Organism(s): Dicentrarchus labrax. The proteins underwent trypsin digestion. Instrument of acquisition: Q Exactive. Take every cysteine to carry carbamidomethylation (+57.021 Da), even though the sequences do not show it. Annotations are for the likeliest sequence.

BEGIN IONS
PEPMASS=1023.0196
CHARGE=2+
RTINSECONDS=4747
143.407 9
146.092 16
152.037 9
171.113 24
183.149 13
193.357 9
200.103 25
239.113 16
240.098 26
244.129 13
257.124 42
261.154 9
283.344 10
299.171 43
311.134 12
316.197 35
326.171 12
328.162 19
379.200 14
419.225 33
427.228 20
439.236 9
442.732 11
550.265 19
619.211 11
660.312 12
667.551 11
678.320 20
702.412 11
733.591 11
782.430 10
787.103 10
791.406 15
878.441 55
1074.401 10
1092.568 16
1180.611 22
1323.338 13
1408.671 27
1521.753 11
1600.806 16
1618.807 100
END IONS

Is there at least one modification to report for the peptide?
No, none.

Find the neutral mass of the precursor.
2044.025 Da, found by subtracting 1.00728 from the m/z and multiplying the difference by 2.

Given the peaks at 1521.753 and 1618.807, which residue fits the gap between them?
Peak-to-peak difference 97.054; matches proline (P), residue mass 97.053.

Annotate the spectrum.
171.113	b2
200.103	internal AQ
244.129	y2-NH3
257.124	internal QQ
261.154	y2
299.171	b3
326.171	internal PLD
328.162	internal AQQ
419.225	y4
427.228	b4
550.265	y5
660.312	y6-H2O
678.320	y6
791.406	y7
878.441	y8
1092.568	y10
1408.671	y13
1521.753	y14
1600.806	y15-H2O
1618.807	y15

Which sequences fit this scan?
1. VAQQPLDNSTISLQMGTNK - 0.99

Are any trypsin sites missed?
There are none.

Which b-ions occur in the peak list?
b2, b3 and b4.

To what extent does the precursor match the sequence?
Calculated m/z 1023.0202 implies an error of -0.6 ppm.

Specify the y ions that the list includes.
y2, y4, y5, y6, y7, y8, y10, y13, y14 and y15.